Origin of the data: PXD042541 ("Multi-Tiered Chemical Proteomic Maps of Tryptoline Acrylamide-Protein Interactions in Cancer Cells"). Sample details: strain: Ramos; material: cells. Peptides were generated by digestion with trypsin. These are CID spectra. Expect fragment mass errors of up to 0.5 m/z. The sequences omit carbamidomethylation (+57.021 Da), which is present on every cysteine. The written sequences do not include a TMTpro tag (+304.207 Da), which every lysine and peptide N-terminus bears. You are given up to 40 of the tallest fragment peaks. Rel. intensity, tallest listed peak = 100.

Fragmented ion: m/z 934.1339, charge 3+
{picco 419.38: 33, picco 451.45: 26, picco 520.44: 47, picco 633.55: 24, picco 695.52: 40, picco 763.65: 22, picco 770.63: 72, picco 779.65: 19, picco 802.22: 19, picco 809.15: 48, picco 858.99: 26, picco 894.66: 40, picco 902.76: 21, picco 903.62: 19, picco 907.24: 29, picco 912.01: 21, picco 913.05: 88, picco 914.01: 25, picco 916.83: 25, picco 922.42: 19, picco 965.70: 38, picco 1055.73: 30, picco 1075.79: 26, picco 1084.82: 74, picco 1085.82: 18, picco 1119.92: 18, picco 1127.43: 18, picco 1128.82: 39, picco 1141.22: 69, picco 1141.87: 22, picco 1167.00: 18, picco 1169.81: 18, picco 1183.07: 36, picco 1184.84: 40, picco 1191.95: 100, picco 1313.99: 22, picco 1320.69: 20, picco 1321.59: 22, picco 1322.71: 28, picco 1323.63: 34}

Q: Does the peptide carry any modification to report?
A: No.

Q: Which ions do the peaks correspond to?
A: 419.38 is y3 | 520.44 is y4 | 633.55 is y5 | 695.52 is b10²⁺ | 770.63 is y6 | 779.65 is b5 | 809.15 is b12²⁺ | 894.66 is b6 | 965.70 is b7 | 1055.73 is y9 | 1075.79 is b17-H2O²⁺ | 1084.82 is b17²⁺ | 1128.82 is b8 | 1141.22 is b18²⁺ | 1184.84 is y10 | 1191.95 is b19²⁺ | 1313.99 is b21²⁺

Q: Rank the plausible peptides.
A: SVSSNDAYNFNLEEGVHLTPFR
Certainty: 0.99

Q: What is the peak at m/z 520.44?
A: You are looking at y4 at m/z 520.44, which corresponds to the last 4 residues (TPFR), charge 1+.